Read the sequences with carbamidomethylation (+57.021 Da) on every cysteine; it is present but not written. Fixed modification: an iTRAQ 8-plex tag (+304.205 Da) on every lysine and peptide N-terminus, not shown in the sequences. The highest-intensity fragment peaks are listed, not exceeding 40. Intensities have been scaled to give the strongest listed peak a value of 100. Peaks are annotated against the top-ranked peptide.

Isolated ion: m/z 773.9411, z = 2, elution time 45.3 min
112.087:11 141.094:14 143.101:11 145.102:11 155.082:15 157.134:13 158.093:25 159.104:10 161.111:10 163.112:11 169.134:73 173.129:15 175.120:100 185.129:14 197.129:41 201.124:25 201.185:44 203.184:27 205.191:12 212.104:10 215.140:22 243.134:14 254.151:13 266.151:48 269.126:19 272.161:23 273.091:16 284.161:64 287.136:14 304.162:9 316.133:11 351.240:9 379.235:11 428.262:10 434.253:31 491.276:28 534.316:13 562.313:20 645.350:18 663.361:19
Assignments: {"175.12": "y1", "284.16": "int PVS", "266.15": "int PVS-18", "434.25": "b1", "491.28": "b2", "158.09": "y1-17", "272.16": "int SLA", "562.31": "b3", "663.36": "b4", "645.35": "b4-18", "287.14": "y2-17", "254.15": "int SLA-18", "534.32": "a3", "112.09": "immonium R-17", "304.16": "y2"}
Call: EGATPVSLALER
Confidence: 99%
Could also be: none
PTMs: only the fixed ones | Calculated mass: 1545.8669 Da | Precursor error: +0.5 ppm | Explained intensity: 48% | Bond coverage: 6 of 11 | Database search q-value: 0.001 | Protein match: A-kinase anchor protein 13 (Akap13, F1M3G7) | Location: 199-210 | Order not fixed by the main ion series: P5-L10

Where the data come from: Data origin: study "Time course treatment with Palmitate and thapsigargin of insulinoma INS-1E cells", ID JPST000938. Sampled organism(s): Rattus rattus. Experimental condition: material: INS-1E insulinoma cells; strain: INS-1E. Enzymatic digestion was performed using trypsin. Data were collected with HCD fragmentation on LTQ Orbitrap Velos.